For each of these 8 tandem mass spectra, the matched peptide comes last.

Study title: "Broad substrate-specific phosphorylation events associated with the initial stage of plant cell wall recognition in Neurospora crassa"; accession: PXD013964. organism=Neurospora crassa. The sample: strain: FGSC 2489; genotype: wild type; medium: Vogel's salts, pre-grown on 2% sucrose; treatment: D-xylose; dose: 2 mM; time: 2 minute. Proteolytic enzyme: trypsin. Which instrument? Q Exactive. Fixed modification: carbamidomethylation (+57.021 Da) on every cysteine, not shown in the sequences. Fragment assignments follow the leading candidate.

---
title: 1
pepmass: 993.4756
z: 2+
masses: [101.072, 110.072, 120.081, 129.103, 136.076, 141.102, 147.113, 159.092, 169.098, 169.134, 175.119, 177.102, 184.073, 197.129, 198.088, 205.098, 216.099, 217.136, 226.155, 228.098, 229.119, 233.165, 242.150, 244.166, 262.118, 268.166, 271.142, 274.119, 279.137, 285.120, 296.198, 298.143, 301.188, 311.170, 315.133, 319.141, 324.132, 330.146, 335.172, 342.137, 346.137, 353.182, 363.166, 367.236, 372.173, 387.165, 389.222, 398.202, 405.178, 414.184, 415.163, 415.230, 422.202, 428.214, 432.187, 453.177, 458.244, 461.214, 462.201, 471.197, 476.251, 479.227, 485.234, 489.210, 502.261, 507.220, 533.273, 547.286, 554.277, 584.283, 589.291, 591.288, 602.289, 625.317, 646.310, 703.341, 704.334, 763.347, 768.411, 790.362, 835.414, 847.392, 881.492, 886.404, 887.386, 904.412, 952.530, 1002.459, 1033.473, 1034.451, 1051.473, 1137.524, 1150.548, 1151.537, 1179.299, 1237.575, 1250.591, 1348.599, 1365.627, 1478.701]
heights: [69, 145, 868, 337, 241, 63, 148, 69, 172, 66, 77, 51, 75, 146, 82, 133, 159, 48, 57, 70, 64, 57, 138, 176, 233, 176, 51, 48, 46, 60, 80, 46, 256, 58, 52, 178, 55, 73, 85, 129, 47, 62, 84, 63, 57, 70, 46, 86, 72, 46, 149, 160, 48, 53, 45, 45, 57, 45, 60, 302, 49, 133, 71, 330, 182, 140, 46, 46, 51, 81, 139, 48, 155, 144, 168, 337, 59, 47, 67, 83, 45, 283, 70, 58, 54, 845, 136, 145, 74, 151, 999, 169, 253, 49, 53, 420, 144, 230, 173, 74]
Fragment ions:
  147.113 y1
  244.166 y2
  301.188 y3
  415.230 y4
  502.261 y5
  589.291 y6
  646.310 y7
  703.341 y8
  790.362 y9
  847.392 y10
  904.412 y11
  1051.473 y12
  1150.548 y13
  1237.575 y14
  1365.627 y15
  1478.701 y16
  507.220 b6
  129.103 y1-H2O
  226.155 y2-H2O
  398.202 y4-NH3
  485.234 y5-NH3
  886.404 y11-H2O
  887.386 y11-NH3
  1033.473 y12-H2O
  1034.451 y12-NH3
  1348.599 y15-NH3
  228.098 b3-H2O
  285.120 b4-H2O
  342.137 b5-H2O
  489.210 b6-H2O
  602.289 b7-H2O
  479.227 a6
  177.102 int GF-CO
  198.088 int QS-H2O
  205.098 int GF
  216.099 int QS
  242.150 int IQ
  262.118 int GGF
  346.137 int GSSN
  363.166 int TGGF
  476.251 int FIQS
  101.072 Imm-Q
  120.081 Imm-F
Call: GSTGGFIQSVFGGSGGSSNGPK isolated at M+1, secure
Mods: none
Organism: Neurospora crassa
Precursor neutral mass: 1984.937 Da (M+1 peak)

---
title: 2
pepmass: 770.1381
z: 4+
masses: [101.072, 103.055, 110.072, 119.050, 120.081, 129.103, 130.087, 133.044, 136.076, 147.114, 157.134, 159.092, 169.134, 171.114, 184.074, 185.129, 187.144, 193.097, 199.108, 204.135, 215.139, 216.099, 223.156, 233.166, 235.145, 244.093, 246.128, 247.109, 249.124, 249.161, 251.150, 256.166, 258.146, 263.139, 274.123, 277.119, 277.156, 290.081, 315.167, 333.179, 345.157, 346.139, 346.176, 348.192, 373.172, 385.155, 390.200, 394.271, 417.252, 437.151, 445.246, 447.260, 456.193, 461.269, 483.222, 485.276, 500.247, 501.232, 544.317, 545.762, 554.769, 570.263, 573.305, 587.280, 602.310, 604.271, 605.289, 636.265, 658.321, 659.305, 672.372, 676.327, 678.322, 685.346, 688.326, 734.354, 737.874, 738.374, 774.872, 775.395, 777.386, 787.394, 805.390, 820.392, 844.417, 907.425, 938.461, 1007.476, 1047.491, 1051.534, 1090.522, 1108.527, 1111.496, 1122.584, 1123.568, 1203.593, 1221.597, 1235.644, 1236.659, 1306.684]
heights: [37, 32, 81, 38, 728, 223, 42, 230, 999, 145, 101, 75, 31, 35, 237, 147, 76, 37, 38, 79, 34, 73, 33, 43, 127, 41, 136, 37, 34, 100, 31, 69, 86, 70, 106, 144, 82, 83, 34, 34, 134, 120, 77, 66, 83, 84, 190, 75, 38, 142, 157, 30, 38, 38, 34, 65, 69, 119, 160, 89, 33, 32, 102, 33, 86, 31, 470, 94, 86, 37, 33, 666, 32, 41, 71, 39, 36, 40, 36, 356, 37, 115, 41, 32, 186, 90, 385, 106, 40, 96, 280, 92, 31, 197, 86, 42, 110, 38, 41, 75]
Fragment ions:
  147.114 y1
  390.200 y3
  605.289 y5
  676.327 y6
  775.395 y7
  938.461 y8
  1051.534 y9
  1122.584 y10
  1235.644 y11
  1306.684 y12
  445.246 b4
  544.317 b5
  672.372 b7
  787.394 b8
  844.417 b9
  1007.476 b10
  1108.527 b11
  1221.597 b12
  129.103 y1-H2O
  130.087 y1-NH3
  258.146 y2-H2O
  373.172 y3-NH3
  500.247 y4-H2O
  501.232 y4-NH3
  587.280 y5-H2O
  658.321 y6-H2O
  659.305 y6-NH3
  1090.522 b11-H2O
  1203.593 b12-H2O
  169.134 a2
  417.252 a4
  157.134 int IA-CO
  171.114 int VA
  185.129 int IA
  187.144 int TL-CO
  199.108 int PT
  215.139 int TL
  216.099 int SQ
  235.145 int YV-CO
  244.093 int NE
  246.128 int CI-CO
  249.124 int TF
  249.161 int IY-CO
  256.166 int AIA
  263.139 int YV
  274.123 int CI
  277.119 int FE
  277.156 int IY
  290.081 int EC
  345.157 int CIA
  346.176 int PTF
  348.192 int TFV
  437.151 int FEC
  447.260 int AIYV
  573.305 int PTFVGA
  101.072 Imm-Q
  120.081 Imm-F
  133.044 Imm-C(cam)
  136.076 Imm-Y
Call: VPTFVGADGYTLFECIAIAIYVASQNEK isolated at M+1, secure
Mods: only the fixed ones
Organism: Neurospora crassa
Precursor neutral mass: 3076.523 Da (M+1 peak)

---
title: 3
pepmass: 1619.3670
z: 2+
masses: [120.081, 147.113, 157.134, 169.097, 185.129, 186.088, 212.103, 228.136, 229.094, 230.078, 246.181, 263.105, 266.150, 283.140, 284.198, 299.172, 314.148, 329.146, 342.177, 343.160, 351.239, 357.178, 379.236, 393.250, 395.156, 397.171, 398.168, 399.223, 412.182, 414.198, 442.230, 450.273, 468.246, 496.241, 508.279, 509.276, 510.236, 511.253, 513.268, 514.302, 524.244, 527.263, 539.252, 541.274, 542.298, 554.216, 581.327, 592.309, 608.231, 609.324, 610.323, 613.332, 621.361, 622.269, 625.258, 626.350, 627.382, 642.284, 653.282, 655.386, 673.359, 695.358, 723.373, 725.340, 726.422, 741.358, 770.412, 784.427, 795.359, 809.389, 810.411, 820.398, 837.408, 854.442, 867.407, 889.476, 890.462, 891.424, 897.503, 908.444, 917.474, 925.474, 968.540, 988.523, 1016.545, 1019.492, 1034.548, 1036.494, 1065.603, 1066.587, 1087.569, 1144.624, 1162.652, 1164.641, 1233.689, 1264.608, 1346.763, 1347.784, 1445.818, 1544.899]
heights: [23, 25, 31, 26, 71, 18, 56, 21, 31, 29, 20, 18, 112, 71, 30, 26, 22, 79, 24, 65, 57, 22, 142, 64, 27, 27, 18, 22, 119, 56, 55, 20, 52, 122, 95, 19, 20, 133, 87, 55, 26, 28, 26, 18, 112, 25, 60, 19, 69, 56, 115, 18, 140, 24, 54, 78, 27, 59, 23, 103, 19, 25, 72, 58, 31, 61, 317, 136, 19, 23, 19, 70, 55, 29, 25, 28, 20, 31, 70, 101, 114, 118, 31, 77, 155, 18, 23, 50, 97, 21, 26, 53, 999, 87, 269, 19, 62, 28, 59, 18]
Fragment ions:
  147.113 y1
  246.181 y2
  393.250 y3
  508.279 y4
  621.361 y5
  784.427 y6
  897.503 y7
  968.540 y8
  1065.603 y9
  1162.652 y10
  1233.689 y11
  1346.763 y12
  1445.818 y13
  1544.899 y14
  185.129 b2
  284.198 b3
  399.223 b4
  513.268 b5
  626.350 b6
  854.442 b8
  925.474 b9
  1144.624 y10-H2O
  496.241 b5-NH3
  609.324 b6-NH3
  723.373 b7-NH3
  837.408 b8-NH3
  908.444 b9-NH3
  1036.494 b10-NH3
  1264.608 b12-NH3
  157.134 a2
  169.097 int AP
  186.088 int NA
  212.103 int PN
  228.136 int NL
  229.094 int NN
  230.078 int DN
  263.105 int DF
  266.150 int APP
  283.140 int PNA
  314.148 int NAQ
  329.146 int VDN
  342.177 int NLN
  343.160 int DNL
  357.178 int QLD
  379.236 int IAPP
  398.168 int DPNA
  412.182 int PNAE
  414.198 int NAEV
  442.230 int IVDN
  511.253 int PNAEV
  539.252 int YLDF
  542.298 int PPALY
  610.323 int PNAEVV
  655.386 int PPALYL
  673.359 int PALYLD
  120.081 Imm-F
Call: AIVDNLNNAQLDPNAEVVIAPPALYLDFVK isolated at M+1, probable
Mods: none
Organism: Neurospora crassa
Precursor neutral mass: 3236.719 Da (M+1 peak)

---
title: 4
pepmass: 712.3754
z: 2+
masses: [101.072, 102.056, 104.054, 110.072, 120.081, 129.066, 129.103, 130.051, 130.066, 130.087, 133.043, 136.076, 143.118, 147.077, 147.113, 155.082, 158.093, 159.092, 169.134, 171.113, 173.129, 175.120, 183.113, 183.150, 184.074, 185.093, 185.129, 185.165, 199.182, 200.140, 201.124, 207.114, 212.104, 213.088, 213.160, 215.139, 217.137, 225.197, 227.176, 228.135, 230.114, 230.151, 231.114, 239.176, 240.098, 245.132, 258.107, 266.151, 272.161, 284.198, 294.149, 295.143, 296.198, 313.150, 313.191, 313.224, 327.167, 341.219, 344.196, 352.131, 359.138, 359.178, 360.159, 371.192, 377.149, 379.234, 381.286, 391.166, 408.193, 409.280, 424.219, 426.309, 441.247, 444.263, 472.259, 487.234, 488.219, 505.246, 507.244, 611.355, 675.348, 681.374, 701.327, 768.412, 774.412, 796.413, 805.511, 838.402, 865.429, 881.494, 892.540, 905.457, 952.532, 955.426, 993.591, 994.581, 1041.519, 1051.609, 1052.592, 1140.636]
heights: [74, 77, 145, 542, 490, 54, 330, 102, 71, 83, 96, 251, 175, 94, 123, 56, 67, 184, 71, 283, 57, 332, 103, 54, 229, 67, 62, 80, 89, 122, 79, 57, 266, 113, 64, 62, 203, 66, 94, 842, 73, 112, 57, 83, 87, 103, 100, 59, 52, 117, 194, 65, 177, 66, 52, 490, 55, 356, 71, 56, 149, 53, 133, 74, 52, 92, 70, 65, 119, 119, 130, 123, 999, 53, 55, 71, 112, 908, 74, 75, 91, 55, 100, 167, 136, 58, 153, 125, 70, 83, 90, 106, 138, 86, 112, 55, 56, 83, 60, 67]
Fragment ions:
  147.113 y1
  294.149 y2
  408.193 y3
  505.246 y4
  675.348 y6
  171.113 b2
  228.135 b3
  341.219 b4
  129.103 y1-H2O
  130.087 y1-NH3
  230.151 y2-CH4SO
  344.196 y3-CH4SO
  391.166 y3-NH3
  441.247 y4-CH4SO
  487.234 y4-H2O
  488.219 y4-NH3
  611.355 y6-CH4SO
  774.412 y7-CH4SO
  905.457 y8-CH4SO
  143.118 a2
  200.140 a3
  313.224 a4
  284.198 int GLL
  352.131 int MYG
  359.138 int PNM(+15.99)
  104.054 Imm-M
  136.076 Imm-Y
Call: LGGLLMYGIPNM(+15.99)K isolated at M+1, secure
Mods: oxidation on M12
Organism: Neurospora crassa
Precursor neutral mass: 1422.736 Da (M+1 peak)

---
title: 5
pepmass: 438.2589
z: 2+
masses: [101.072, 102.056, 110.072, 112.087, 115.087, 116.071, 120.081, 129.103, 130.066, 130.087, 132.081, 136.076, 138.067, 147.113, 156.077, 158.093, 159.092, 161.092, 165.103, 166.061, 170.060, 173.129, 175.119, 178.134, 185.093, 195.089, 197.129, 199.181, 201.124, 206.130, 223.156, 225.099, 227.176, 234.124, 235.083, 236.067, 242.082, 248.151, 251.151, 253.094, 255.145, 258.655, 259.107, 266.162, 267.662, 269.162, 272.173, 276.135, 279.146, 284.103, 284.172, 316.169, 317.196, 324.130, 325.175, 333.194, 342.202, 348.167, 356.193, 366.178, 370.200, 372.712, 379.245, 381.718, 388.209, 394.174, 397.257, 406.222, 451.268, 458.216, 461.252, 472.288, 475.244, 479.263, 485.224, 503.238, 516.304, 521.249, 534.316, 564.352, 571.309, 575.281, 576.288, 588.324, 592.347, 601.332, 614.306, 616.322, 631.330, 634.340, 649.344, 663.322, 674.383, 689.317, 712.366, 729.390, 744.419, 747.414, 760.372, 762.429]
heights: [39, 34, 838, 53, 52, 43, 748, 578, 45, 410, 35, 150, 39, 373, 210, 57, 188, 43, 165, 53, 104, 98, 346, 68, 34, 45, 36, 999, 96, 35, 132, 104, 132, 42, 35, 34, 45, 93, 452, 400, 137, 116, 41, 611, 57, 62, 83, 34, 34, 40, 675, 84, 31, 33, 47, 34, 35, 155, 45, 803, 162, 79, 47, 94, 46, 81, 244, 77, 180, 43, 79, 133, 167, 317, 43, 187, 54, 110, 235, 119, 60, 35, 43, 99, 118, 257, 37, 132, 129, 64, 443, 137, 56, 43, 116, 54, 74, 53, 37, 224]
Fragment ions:
  147.113 y1
  284.172 y2
  397.257 y3
  534.316 y4
  267.662 y4++
  649.344 y5
  325.175 y5++
  762.429 y6
  381.718 y6++
  227.176 b2
  342.202 b3
  479.263 b4
  592.347 b5
  129.103 y1-H2O
  130.087 y1-NH3
  266.162 y2-H2O
  379.245 y3-H2O
  516.304 y4-H2O
  631.330 y5-H2O
  316.169 y5-H2O++
  744.419 y6-H2O
  372.712 y6-H2O++
  461.252 b4-H2O
  199.181 a2
  451.268 a4
  564.352 a5
  366.178 int LDH
  388.209 int HLH
  503.238 int DHLH
  110.072 Imm-H
Call: LLDHLHK, secure
Mods: none
Organism: Neurospora crassa
Precursor neutral mass: 874.503 Da

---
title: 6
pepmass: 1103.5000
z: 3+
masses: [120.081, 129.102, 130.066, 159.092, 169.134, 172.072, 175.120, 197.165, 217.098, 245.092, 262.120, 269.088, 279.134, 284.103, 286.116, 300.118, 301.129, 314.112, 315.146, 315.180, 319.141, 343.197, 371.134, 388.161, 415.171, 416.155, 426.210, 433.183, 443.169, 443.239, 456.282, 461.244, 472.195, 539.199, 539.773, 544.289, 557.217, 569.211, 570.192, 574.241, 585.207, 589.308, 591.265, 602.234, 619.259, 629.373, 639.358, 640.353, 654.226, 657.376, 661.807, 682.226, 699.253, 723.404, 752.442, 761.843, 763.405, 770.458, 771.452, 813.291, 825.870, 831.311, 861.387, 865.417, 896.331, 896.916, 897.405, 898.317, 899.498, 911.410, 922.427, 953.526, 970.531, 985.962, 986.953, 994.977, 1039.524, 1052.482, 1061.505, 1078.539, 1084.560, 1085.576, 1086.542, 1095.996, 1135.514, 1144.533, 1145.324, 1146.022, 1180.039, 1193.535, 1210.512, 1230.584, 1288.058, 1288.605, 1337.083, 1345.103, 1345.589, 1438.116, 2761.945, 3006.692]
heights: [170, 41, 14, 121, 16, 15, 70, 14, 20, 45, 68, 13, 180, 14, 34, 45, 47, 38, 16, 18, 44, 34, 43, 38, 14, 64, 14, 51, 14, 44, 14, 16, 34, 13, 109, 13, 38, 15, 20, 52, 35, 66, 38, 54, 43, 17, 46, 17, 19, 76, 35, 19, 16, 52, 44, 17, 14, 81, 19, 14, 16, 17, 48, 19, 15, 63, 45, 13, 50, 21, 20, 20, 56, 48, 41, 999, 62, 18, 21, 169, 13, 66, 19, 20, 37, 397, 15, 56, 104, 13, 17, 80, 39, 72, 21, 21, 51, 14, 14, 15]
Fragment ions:
  175.120 y1
  461.244 y4
  589.308 y5
  865.417 y7
  1078.539 y9
  539.773 y9++
  661.807 y11++
  761.843 y13++
  825.870 y14++
  861.387 y15++
  896.916 y16++
  994.977 y18++
  1052.482 y19++
  1095.996 y20++
  1144.533 y21++
  1180.039 y22++
  1230.584 y23++
  1345.103 y25++
  262.120 b2
  319.141 b3
  433.183 b4
  619.259 b5
  443.239 y4-H2O
  1061.505 y9-NH3
  985.962 y18-H2O++
  1135.514 y21-H2O++
  245.092 b2-NH3
  301.129 b3-H2O
  415.171 b4-H2O
  416.155 b4-NH3
  602.234 b5-NH3
  831.311 b7-NH3
  591.265 a5
  172.072 int NG
  286.116 int NGN
  300.118 int PSD
  472.195 int NGNW
  120.081 Imm-F
  159.092 Imm-W
Call: FNGNWNDTAPSDPVAAQAEEDGRFEQASQR isolated at M+1, probable
Mods: none
Organism: Neurospora crassa
Precursor neutral mass: 3307.478 Da (M+1 peak)

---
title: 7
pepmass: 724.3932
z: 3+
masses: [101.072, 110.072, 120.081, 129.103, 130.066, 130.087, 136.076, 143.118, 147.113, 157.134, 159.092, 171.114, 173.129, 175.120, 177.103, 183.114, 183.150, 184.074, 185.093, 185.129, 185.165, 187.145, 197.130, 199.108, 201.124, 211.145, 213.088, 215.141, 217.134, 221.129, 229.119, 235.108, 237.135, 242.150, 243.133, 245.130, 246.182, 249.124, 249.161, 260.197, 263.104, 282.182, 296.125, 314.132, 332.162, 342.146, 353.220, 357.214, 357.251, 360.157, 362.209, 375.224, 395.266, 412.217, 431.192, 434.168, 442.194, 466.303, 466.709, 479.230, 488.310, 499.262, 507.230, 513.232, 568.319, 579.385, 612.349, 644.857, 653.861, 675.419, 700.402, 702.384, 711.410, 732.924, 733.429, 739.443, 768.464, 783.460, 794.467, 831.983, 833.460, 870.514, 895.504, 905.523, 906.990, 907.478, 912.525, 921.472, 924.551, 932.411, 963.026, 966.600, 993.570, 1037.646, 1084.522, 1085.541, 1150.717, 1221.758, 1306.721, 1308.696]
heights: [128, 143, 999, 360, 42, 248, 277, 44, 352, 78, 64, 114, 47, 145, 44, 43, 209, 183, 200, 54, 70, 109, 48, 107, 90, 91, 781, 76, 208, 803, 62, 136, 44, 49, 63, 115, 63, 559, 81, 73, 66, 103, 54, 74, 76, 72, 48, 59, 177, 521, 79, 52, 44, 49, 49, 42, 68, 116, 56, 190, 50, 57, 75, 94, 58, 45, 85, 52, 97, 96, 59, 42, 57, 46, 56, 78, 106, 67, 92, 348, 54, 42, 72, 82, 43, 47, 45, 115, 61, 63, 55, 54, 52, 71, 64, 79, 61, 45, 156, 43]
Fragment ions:
  147.113 y1
  260.197 y2
  357.251 y3
  768.464 y7
  924.551 y8
  1037.646 y9
  1150.717 y10
  1221.758 y11
  675.419 y12++
  732.924 y13++
  783.460 y14++
  831.983 y15++
  905.523 y16++
  963.026 y17++
  245.130 b2
  360.157 b3
  507.230 b4
  129.103 y1-H2O
  130.087 y1-NH3
  342.146 b3-H2O
  217.134 a2
  332.162 a3
  479.230 a4
  412.217 int PLSN
  442.194 int PTDQ
  513.232 int PTDQA
  101.072 Imm-Q
  120.081 Imm-F
  733.429 y13++ iso1
Call: FPDFPTDQAIIRPLSNPIK isolated at M+2, secure
Mods: none
Organism: Neurospora crassa
Precursor neutral mass: 2170.158 Da (M+2 peak)

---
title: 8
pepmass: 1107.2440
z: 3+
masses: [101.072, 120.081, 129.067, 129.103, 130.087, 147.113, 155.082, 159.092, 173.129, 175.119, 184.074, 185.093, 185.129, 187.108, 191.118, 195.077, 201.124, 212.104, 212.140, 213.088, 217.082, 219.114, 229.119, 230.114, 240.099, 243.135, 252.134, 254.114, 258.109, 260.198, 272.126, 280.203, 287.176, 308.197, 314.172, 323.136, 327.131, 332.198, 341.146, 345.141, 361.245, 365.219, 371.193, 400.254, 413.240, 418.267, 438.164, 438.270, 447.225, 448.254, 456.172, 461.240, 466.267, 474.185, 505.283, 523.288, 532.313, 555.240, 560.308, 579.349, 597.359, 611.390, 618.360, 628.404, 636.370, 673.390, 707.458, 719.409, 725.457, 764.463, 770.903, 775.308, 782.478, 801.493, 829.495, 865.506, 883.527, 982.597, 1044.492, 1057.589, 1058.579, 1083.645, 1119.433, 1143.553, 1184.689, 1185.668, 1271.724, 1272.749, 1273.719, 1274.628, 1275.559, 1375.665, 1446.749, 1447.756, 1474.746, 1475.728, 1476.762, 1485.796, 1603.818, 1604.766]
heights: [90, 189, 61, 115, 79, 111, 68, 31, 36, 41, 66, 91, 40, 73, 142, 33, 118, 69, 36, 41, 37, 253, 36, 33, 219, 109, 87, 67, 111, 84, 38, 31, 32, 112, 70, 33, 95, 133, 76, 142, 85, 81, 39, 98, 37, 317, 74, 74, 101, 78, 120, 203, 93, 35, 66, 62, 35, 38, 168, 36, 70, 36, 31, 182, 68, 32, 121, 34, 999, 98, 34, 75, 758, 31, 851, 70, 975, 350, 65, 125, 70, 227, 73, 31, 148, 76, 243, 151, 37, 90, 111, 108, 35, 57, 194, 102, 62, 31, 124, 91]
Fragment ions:
  147.113 y1
  260.198 y2
  361.245 y3
  418.267 y4
  628.404 y6
  725.457 y7
  782.478 y8
  883.527 y9
  982.597 y10
  1083.645 y11
  1184.689 y12
  1271.724 y13
  636.370 y13++
  219.114 b2
  332.198 b3
  461.240 b4
  560.308 b5
  673.390 b6
  829.495 b7
  1057.589 b9
  1274.628 b11
  1474.746 b13
  129.103 y1-H2O
  130.087 y1-NH3
  400.254 y4-H2O
  201.124 y4-NH3++
  764.463 y8-H2O
  191.118 a2
  532.313 a5
  155.082 int GP
  185.129 int AI
  187.108 int VS
  212.104 int QT-H2O
  217.082 int TD
  229.119 int EV
  230.114 int QT
  240.099 int EQ-H2O
  243.135 int IE
  252.134 int GPP
  258.109 int EQ
  308.197 int PPI
  314.172 int AIE
  327.131 int QTD-H2O
  345.141 int QTD
  365.219 int GPPI
  413.240 int AIEV
  466.267 int PPIGT
  474.185 int EQTD
  579.349 int PPIGTL
  101.072 Imm-Q
  120.081 Imm-F
Call: FAIEVLRPMGCTVEQTDVSTTVTGPPIGTLK isolated at M+2, probable
Mods: only the fixed ones
Organism: Neurospora crassa
Precursor neutral mass: 3318.710 Da (M+2 peak)